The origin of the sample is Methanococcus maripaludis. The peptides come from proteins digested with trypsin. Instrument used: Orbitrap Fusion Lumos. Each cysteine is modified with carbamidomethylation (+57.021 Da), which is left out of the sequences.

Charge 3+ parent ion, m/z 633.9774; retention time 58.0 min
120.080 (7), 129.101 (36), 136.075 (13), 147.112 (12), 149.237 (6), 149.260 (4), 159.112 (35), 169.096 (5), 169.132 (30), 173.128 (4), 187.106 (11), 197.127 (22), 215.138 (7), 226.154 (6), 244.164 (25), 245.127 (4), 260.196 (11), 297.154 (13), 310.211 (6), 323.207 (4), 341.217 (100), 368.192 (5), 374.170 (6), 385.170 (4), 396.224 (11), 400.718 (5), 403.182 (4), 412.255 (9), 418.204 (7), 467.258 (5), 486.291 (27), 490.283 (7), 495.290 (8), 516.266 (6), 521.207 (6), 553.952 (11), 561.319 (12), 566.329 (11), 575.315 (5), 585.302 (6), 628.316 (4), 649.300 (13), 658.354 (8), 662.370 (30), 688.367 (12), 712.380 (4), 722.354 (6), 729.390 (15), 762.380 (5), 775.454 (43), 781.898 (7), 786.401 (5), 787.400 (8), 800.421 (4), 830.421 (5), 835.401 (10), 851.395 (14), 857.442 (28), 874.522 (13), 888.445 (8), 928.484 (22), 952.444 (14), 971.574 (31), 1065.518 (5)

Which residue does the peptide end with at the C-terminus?
K (lysine).

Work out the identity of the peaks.
147.112  y1 +K
244.164  y2 +P
341.217  y3 +P
575.315  y5 +YA
722.354  y6 +M[Oxidation]
851.395  y7 +E
952.444  y8 +T
1065.518  y9 +L
187.106  b2 +SV
412.255  b4 +KP
688.367  b6 +FE
835.401  b7 +M[Oxidation]
418.204  b7²⁺
129.101  y1-H2O
226.154  y2-H2O
323.207  y3-H2O
658.354  y6-CH4SO
787.400  y7-CH4SO
888.445  y8-CH4SO
169.096  b2-H2O
516.266  b9-H2O²⁺
159.112  a2
374.170  int. PFE
521.207  int. PFEM[Oxidation]
120.080  imm. F
136.075  imm. Y

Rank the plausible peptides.
SVKPFEM[Oxidation]LTEM[Oxidation]YAPPK - confident, 99%
Probably mixed in: APAQVVYAGAPVITATEIK/3 at m/z 633.69, with y2 260.196, b4 368.192, b5 467.258, y4 490.283, y5 561.319, b6 566.329, y6 662.370, b7 729.390, y7 775.454, y8 874.522, b10 928.484, y9 971.574